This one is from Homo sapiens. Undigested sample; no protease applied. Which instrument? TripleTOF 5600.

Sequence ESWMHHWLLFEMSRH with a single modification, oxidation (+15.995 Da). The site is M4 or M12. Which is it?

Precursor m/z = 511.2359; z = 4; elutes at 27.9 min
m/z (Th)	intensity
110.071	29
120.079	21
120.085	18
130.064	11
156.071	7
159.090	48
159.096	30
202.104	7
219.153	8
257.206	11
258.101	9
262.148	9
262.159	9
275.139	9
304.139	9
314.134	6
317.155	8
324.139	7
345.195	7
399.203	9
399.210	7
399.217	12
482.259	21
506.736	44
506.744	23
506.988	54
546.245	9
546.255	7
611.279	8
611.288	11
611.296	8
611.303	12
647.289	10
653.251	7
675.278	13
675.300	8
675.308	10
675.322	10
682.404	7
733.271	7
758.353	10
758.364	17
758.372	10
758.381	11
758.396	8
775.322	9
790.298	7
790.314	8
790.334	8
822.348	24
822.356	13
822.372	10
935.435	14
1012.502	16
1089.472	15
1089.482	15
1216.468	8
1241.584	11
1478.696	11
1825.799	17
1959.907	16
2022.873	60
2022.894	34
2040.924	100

Placement on M12 fits y(4) at 546.245 and y(5) at 675.278; placement on M4 does not. M12 carries the modification: ESWMHHWLLFEM[+15.9949]SRH.

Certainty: 99%
Peaks accounted for:
156.071 → y(1)
399.210 → y(3)
546.245 → y(4)
675.278 → y(5)
822.356 → y(6)
935.435 → y(7)
1825.799 → y(13)
611.288 → y(5)-CH4SO
758.353 → y(6)-CH4SO
653.251 → b(5)-H2O
790.314 → b(6)-H2O
1089.472 → b(8)-H2O
675.322 → b(10)-H2O(2+)
1478.696 → b(11)-H2O
506.736 → p-H2O(4+)
506.988 → p-NH3(4+)
110.071 → H immonium
120.079 → F immonium
159.090 → W immonium